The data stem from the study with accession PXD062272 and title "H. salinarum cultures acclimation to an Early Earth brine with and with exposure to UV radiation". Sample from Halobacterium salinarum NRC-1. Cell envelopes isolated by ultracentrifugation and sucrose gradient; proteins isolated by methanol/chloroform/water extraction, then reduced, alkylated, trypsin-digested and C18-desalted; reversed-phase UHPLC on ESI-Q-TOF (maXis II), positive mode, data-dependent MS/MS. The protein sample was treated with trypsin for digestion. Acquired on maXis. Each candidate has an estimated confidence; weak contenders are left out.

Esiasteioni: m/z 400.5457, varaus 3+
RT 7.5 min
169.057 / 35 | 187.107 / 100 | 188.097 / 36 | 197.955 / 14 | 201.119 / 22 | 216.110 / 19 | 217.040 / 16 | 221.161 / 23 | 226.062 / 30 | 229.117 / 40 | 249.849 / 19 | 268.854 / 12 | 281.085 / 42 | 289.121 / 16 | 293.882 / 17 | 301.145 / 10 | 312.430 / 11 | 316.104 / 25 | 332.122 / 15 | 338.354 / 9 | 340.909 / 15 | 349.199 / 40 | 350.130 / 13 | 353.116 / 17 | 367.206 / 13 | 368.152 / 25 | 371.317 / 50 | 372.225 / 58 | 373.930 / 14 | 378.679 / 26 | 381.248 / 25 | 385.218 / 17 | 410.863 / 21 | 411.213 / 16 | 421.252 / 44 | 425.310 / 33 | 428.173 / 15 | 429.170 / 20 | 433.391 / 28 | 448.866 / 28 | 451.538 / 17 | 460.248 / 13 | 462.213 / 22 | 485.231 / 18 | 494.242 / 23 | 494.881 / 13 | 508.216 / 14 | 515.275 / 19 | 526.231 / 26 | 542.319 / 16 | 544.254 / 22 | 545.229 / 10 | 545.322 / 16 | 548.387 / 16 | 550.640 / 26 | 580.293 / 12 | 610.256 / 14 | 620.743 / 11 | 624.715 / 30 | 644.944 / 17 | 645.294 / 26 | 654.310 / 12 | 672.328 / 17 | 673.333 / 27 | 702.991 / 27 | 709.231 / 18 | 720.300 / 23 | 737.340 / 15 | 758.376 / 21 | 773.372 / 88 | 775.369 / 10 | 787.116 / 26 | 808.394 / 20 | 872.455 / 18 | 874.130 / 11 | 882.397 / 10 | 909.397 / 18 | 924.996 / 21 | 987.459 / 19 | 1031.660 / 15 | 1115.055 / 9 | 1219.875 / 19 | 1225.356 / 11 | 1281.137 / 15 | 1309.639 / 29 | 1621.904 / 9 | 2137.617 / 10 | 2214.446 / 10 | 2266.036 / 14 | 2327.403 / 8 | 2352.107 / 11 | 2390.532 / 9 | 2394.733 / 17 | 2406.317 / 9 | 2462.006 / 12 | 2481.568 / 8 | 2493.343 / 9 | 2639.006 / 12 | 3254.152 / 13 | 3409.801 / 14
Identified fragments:
385.218	y3 +HTK
672.328	y6 +GTE
773.372	y7 +T
872.455	y8 +V
987.459	y9 +D
494.242	y9(2+)
367.206	y3-18
654.310	y6-18
378.679	y7-17(2+)
485.231	y9-18(2+)
Rank 1: VLDVTGTEHTK
Est. probability: 90%
Other contenders: none in contention
Theoretical neutral mass: 1198.6194 Da; Precursor error: -3.4 ppm; Intensity explained: 12%; Backbone bonds with an ion: 5 of 10; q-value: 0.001; Protein: Secreted glycoprotein (VNG_2678H, Q9HM70); Position in protein: 511-521